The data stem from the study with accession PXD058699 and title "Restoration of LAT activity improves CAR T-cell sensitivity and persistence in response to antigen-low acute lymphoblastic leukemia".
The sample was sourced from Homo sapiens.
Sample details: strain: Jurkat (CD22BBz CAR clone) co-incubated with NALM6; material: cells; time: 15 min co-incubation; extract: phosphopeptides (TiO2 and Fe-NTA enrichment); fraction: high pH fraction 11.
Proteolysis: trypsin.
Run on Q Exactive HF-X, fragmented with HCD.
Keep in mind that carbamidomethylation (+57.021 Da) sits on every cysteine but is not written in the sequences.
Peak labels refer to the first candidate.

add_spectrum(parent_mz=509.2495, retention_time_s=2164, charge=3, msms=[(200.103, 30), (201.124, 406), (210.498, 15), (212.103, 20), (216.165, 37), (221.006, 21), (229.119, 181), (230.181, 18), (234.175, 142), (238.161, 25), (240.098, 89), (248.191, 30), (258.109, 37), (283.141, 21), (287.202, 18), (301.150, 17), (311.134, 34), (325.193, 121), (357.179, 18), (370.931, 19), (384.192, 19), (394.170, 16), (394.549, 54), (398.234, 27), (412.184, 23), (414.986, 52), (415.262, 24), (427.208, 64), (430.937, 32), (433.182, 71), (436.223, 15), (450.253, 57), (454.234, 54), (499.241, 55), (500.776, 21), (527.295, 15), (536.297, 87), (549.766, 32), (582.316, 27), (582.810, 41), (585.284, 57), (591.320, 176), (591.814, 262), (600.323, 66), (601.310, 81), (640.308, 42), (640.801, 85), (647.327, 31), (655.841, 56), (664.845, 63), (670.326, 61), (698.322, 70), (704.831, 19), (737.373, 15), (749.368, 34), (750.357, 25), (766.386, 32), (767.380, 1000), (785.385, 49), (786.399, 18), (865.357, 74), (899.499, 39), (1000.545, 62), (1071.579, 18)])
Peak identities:
m/z 200.103: int. QA
m/z 201.124: a2
m/z 216.165: int. TK[Label:2H(4)]-H2O
m/z 229.119: b2
m/z 230.181: int. K[Label:2H(4)]P
m/z 234.175: int. TK[Label:2H(4)]
m/z 238.161: y2
m/z 240.098: int. EQ-H2O
m/z 258.109: int. EQ
m/z 283.141: int. QAT-H2O
m/z 301.150: int. QAT
m/z 325.193: y3
m/z 357.179: b3
m/z 384.192: y7-H3PO4++
m/z 433.182: y7++
m/z 436.223: y4-H2O
m/z 450.253: y8-H3PO4++
m/z 454.234: y4
m/z 499.241: y8++
m/z 500.776: y9-H3PO4++
m/z 536.297: y10-H3PO4++
m/z 549.766: y9++
m/z 585.284: y10++
m/z 600.323: y11-H3PO4++
m/z 601.310: y5
m/z 640.308: y11-H2O++
m/z 640.801: y11-NH3++
m/z 664.845: y12-H3PO4++
m/z 670.326: y6-H3PO4
m/z 704.831: y12-H2O++
m/z 767.380: y7-H3PO4
m/z 865.357: y7
m/z 899.499: y8-H3PO4
m/z 1000.545: y9-H3PO4
m/z 1071.579: y10-H3PO4
Sequence: VEQATK[Label:2H(4)]PS[Phospho]FESGR[Label:13C(6)] [near certain]
Formula: C55[13C]6H95[2H]4N18O25P
Monoisotopic mass: 1524.7219 Da
Precursor error: +3.1 ppm
Protein: RNA-binding motif protein, X chromosome (RBMX, P38159)
Residues: 81-93
Taxon: Homo sapiens